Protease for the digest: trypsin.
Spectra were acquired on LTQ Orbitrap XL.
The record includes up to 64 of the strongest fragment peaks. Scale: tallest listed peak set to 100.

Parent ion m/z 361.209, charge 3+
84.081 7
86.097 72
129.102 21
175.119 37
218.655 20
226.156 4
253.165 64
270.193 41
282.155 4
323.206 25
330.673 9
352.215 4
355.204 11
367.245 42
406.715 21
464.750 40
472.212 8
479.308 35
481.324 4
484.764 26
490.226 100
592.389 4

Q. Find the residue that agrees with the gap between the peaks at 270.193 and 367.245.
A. The spacing of 97.052 matches proline (P), whose residue mass is 97.053.

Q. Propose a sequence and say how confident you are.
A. IRPPKEGER - very strong, 99%

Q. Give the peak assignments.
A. y1+ (175.119) | y4+ (490.226) | y7++ (406.715) | y8++ (484.764) | b2+ (270.193) | b3+ (367.245) | b5+ (592.389) | y4-H2O+ (472.212) | b2-NH3+ (253.165) | b6-H2O++ (352.215) | precursor-H2O+++ (355.204) | PK internal (226.156) | PPK internal (323.206) | RPPK internal (479.308) | immonium K-NH3 (84.081) | immonium L/I (86.097)